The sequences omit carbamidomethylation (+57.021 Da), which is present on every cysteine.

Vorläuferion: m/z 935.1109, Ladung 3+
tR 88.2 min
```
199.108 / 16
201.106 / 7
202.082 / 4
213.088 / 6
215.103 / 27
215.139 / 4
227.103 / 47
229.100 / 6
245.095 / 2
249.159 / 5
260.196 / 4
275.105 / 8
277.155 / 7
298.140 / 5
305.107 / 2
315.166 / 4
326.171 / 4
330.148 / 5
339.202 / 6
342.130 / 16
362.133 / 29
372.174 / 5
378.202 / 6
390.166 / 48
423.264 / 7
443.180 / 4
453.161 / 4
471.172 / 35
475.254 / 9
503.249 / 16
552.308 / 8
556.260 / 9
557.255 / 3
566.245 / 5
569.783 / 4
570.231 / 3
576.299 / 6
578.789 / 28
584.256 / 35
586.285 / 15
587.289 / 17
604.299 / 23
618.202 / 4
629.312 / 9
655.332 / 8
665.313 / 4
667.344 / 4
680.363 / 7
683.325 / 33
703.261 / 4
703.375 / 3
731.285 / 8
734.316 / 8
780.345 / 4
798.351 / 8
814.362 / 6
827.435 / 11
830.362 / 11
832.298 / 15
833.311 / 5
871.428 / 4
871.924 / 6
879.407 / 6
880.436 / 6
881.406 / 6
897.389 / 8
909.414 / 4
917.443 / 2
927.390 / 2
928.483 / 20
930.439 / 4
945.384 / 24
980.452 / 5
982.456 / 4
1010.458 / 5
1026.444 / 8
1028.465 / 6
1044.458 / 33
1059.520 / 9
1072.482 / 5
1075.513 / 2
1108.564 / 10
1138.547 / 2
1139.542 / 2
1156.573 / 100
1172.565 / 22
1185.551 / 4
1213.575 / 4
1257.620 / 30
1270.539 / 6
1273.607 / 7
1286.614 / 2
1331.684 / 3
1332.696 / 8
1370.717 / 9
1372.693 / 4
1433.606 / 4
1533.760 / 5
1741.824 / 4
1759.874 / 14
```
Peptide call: DVM[Oxidation]PDEEIVPEYLTPMTFQEYLK, 99%
Molecular formula: C127H191N25O42S2 | Theoretical neutral mass: 2802.3020 Da | Error: +3.2 ppm | Bond coverage: 17 of 22 | Protein match: Uncharacterized protein (PSYICH_LOCUS1754, A0A9P0CJC7) | Neutral mass: 2802.311 Da | Order not fixed by the main ion series: D1-V2, P4-E6, P10-E11, L22-K23
Fragment annotation: internal TP at 199.11; internal PM-28 at 201.11; internal PD at 213.09; b2 at 215.10; internal LT at 215.14; internal PE at 227.10; internal PM at 229.10; internal M[Oxidation]P at 245.10; internal YL-28 at 249.16; y2 at 260.20; internal YL at 277.16; b3-64 at 298.14; internal VPE at 326.17; internal TPM at 330.15; internal PDE at 342.13; b3 at 362.13; internal EEI at 372.17; internal YLT at 378.20; internal PEY at 390.17; y3 at 423.26; internal PDEE at 471.17; internal YLTP at 475.25; internal PEYL at 503.25; y4 at 552.31; y9-18^2+ at 569.78; y9^2+ at 578.79; internal PDEEI at 584.26; internal PEYLT at 604.30; y10^2+ at 629.31; y5 at 680.36; internal PDEEIV at 683.33; b6 at 703.26; internal PMTFQE at 734.32; y6 at 827.44; b7 at 832.30; y14-18^2+ at 871.43; y14-17^2+ at 871.92; y14^2+ at 880.44; b8-18 at 927.39; y7 at 928.48; b8 at 945.38; b9-64 at 980.45; b9-18 at 1026.44; b9 at 1044.46; y8 at 1059.52; y9-18 at 1138.55; y9-17 at 1139.54; y9 at 1156.57; y10 at 1257.62; b11 at 1270.54; y21-17^2+ at 1286.61; y11 at 1370.72; b12 at 1433.61; y12 at 1533.76; y14-18 at 1741.82; y14 at 1759.87

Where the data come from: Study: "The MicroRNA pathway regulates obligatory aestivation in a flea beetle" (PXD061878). Taxonomy: Psylliodes chrysocephalus. Enzyme used for proteolysis: trypsin. These are HCD spectra acquired on Q Exactive.